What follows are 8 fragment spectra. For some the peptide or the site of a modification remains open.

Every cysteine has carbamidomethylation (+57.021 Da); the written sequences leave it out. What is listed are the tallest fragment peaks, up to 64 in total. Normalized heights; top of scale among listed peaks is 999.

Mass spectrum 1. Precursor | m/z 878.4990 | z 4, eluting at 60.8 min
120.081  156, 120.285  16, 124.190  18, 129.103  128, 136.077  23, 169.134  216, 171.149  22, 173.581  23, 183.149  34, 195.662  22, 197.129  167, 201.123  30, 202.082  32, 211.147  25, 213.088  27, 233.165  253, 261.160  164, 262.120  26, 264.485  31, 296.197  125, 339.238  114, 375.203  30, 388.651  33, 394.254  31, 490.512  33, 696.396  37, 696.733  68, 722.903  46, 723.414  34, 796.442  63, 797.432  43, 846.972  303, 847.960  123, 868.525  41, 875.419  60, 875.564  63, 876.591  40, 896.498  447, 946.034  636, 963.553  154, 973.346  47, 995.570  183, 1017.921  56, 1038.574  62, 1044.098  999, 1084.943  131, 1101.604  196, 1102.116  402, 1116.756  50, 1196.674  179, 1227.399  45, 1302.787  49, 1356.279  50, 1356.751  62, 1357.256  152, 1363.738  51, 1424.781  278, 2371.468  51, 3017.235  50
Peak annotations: y8 868.525, y12^2 722.903, y13^2 796.442, y14^2 846.972, y15^2 896.498, y16^2 946.034, y17^2 995.570, y18^2 1044.098, y18^3 696.396, y19^2 1101.604, b2 261.160, b3 375.203, b11 1196.674, b13 1424.781, a2 233.165, internal PV-28 169.134, internal PV 197.129, internal VT 201.123, internal NS 202.082, internal DP 213.088, internal FN 262.120, internal PVV 296.197, internal PLK 339.238, imm(F) 120.081, imm(Y) 136.077, y18^3 M+1 696.733
Candidate peptides:
#1 LFNSPLKPLADLDPVVVTFWYRAPELLLGAR - 90%
Chemical formula: C168H260N40O42; Monoisotopic mass: 3509.9439 Da

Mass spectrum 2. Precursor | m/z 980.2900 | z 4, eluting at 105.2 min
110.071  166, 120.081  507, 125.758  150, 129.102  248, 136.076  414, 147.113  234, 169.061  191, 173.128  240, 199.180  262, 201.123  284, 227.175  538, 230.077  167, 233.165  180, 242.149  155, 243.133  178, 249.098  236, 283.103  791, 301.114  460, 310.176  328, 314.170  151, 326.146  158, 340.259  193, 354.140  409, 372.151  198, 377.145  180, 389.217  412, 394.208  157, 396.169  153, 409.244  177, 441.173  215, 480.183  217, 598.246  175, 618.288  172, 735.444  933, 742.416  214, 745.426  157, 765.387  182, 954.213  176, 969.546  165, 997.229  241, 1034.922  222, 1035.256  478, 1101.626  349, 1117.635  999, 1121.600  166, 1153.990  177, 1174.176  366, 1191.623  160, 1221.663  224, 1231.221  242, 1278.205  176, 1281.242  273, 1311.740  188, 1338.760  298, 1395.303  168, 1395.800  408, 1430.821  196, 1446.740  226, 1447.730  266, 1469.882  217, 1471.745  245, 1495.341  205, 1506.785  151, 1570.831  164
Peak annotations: y1 147.113, y2 310.176, y3 409.244, y12 1469.882, y12^2 735.444, y19^2 1117.635, y19^3 745.426, y20^2 1174.176, y22^2 1281.242, y23^2 1338.760, y24^2 1395.303, y25^2 1430.821, y25^3 954.213, y26^2 1495.341, y26^3 997.229, y27^3 1034.922, y29^3 1101.626, b3 301.114, b4 372.151, y1-18 129.102, b2-18 169.061, b3-18 283.103, b4-18 354.140, b5-18 441.173, b7-17 598.246, internal SL-28 173.128, internal LL-28 199.180, internal SL 201.123, internal LL 227.175, internal LQ 242.149, internal LE 243.133, internal LEA 314.170, imm(Y) 136.076, y27^3 M+1 1035.256, y24^2 M+1 1395.800
Candidate peptides:
#1 EGNASGVSLLEALDTILPPTRPTDKPLRLPLQDVYK isolated at M+1 - 90%
Chemical formula: C175H290N46O55; Monoisotopic mass: 3916.1310 Da

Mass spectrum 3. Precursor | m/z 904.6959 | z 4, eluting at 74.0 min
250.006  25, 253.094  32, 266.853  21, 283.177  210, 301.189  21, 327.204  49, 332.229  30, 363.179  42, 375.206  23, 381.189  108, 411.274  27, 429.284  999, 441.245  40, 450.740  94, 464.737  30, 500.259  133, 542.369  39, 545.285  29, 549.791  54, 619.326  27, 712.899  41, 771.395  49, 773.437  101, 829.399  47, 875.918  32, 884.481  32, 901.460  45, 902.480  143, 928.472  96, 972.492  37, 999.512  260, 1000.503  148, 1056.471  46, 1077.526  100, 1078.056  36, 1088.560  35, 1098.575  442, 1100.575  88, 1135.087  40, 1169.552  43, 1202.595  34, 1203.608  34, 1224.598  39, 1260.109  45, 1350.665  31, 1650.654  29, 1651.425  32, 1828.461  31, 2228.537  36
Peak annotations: y3 332.229, y4 429.284, y5 542.369, y7 773.437, y8 902.480, y9 1088.560, y10 1202.595, b3 381.189, b7 829.399, b8 928.472, b8^2 464.737, b9 999.512, b9^2 500.259, b10 1098.575, b10^2 549.791, b13^2 712.899, b20^2 1077.526, y4-18 411.274, y8-18 884.481, b3-18 363.179, internal DH 253.094, internal PGK 283.177, internal PTK 327.204, internal GFVA 375.206, internal PTKN 441.245, internal PFGFVA 619.326, y10 M+1 1203.608
Candidate peptides:
#1 KDHPFGFVAVPTKNPDGTMNLM(ox)NWECAIPGKK - 80%
#2 KDHPFGFVAVPTKNPDGTM(ox)NLMNWECAIPGKK - 10%
Localization is not certain.

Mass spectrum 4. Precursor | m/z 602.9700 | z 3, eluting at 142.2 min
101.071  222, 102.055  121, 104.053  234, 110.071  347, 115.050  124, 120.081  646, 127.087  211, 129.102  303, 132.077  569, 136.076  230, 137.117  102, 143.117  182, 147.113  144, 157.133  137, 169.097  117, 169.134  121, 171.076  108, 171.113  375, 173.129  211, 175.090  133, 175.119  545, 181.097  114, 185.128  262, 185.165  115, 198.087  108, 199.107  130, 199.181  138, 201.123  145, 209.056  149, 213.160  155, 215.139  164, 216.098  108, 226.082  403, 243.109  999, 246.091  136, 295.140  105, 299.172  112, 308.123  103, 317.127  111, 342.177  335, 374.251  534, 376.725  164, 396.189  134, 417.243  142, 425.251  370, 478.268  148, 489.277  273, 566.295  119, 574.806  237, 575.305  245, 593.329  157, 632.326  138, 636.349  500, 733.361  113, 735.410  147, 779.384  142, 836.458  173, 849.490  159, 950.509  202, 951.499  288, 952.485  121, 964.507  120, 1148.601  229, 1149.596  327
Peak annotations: y1 175.119, y3 374.251, y4 489.277, y5 636.349, y6 735.410, y7 836.458, y8 950.509, y10 1148.601, y10^2 574.806, y11^2 632.326, y13^2 733.361, b2 243.109, b3 342.177, y10-17^2 566.295, b2-17 226.082, b4-17 396.189, internal VA-28 143.117, internal VA 171.113, internal TV-28 173.129, internal PT-18 181.097, internal TN-18 198.087, internal PT 199.107, internal TV 201.123, internal TN 216.098, internal QVA 299.172, imm(Q) 101.071, imm(M) 104.053, imm(F) 120.081, y10^2 M+1 575.305, y10 M+1 1149.596
Candidate peptides:
#1 NQVAMN(deam)PTNTVFDAKR - 70%
#2 NQVAMNPTNTVFDAKR isolated at M+1 - 15%
#3 NQVAMNPTN(deam)TVFDAKR - 5%

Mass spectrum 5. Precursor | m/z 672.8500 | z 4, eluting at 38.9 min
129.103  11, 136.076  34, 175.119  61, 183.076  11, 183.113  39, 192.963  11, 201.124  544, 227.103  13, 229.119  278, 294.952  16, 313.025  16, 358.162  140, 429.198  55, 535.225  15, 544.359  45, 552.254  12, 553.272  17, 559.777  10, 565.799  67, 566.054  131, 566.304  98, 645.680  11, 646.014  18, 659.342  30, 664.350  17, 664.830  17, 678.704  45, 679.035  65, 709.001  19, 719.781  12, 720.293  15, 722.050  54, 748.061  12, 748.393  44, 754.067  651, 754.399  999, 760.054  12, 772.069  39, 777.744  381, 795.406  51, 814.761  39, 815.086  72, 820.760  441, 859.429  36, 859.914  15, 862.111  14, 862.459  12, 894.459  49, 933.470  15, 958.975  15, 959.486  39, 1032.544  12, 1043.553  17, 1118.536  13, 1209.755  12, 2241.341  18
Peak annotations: y1 175.119, y4 544.359, y15^3 645.680, y16^3 678.704, y18^3 754.067, y19^3 777.744, y20^3 820.760, b2 229.119, b3 358.162, b4 429.198, a2 201.124, internal PE 227.103, imm(Y) 136.076, y15^3 M+1 646.014, y16^3 M+1 679.035, y18^3 M+1 754.399
Candidate peptides:
#1 DLEAPEVQESYRQQLRSDIQKR - 90%
Chemical formula: C113H186N36O40; Monoisotopic mass: 2687.3627 Da

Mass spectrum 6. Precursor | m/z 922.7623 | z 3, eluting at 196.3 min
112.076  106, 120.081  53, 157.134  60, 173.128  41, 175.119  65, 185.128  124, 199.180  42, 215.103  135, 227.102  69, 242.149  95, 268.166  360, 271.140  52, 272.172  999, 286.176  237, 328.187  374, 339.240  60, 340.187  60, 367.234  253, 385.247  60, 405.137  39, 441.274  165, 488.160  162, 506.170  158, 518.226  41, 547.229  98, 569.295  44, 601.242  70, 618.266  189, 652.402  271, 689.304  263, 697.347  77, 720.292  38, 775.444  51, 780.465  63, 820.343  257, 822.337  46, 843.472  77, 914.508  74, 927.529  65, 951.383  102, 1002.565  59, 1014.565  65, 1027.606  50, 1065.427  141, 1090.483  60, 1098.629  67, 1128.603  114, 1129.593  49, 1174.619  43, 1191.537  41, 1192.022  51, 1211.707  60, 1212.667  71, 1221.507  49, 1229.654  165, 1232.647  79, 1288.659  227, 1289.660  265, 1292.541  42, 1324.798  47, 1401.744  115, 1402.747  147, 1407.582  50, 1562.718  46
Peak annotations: y1 175.119, y2 272.172, y4 547.229, y5 618.266, y6 689.304, y7 820.343, y8 951.383, y9 1065.427, y12 1407.582, b2 185.128, b3 286.176, b4 385.247, y5-17 601.242, b3-18 268.166, b4-18 367.234, a2 157.134, internal PE 227.102, internal PEL 340.187, internal PELTQ 569.295, internal PELTQQ 697.347, imm(F) 120.081
Candidate peptides:
#1 ALTVPELTQQMFDARNMMAACDPR - 90%
Chemical formula: C115H188N34O37S4; Monoisotopic mass: 2765.2757 Da

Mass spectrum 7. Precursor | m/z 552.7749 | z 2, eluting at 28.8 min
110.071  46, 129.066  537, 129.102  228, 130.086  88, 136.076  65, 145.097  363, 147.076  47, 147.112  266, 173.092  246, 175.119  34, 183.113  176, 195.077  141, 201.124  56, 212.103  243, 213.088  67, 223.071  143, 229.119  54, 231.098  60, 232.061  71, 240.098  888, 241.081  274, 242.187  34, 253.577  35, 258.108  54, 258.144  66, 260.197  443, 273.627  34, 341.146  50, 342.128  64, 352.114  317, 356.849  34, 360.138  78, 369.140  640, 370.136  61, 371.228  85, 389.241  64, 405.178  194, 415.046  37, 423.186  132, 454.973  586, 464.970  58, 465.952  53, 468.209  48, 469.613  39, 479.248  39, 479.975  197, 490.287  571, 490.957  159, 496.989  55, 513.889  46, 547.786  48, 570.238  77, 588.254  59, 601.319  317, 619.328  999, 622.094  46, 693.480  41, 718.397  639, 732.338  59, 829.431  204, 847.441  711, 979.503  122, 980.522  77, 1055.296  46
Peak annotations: y1 147.112, y2 260.197, y3 389.241, y4 490.287, y5 619.328, y6 718.397, y7 847.441, b2 258.108, y1-18 129.102, y1-17 130.086, y2-18 242.187, y3-18 371.228, y5-18 601.319, y7-18 829.431, y8-18^2 479.248, b2-18 240.098, b2-17 241.081, b3-18 369.140, b4-18 468.209, internal EV-28 201.124, internal ET-18 213.088, internal EV 229.119, internal ET 231.098, internal ETE-18 342.128, internal ETE 360.138
Candidate peptides:
#1 Q(deam)QEVETELK - 95%
#2 QQ(deam)EVETELK - 5%
Localization is not certain.
Chemical formula: C46H77N11O20; Monoisotopic mass: 1103.5346 Da

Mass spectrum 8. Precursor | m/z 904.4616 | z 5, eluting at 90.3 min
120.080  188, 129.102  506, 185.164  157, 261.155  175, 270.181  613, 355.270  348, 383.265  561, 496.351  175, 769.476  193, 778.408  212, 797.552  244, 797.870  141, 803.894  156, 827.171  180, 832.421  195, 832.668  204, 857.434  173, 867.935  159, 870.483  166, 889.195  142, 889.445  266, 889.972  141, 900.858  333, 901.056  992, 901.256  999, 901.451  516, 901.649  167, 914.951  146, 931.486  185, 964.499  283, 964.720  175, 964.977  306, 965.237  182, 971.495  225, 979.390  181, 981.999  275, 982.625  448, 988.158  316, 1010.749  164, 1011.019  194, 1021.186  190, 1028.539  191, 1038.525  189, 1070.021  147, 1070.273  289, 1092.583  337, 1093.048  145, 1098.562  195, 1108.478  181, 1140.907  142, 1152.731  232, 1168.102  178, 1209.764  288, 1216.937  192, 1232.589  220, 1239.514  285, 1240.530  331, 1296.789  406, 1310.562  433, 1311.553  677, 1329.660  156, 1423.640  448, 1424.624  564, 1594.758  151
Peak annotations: y2 261.155, y7 778.408, y9 964.499, y10 1092.583, y16^2 931.486, y17^2 981.999, y18^2 1038.525, y26^3 988.158, y27^3 1021.186, b7 870.483, b15^2 857.434, b16^2 914.951, b17^2 971.495, y1-18 129.102, precursor-17^5 900.858, imm(F) 120.080, precursor-17^5 M+1 901.056, precursor-17^5 M+2 901.256, precursor-17^5 M+3 901.451
Candidate peptides:
#1 KLQIQCVVEDDKVGTDLLEEEITKFEEHVQSVDIAAFNK isolated at M+1 - 90%
Chemical formula: C198H318N50O68S; Monoisotopic mass: 4516.2683 Da

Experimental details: Sampled organism(s): Homo sapiens. The sample was digested using trypsin. MS/MS fragmentation: HCD.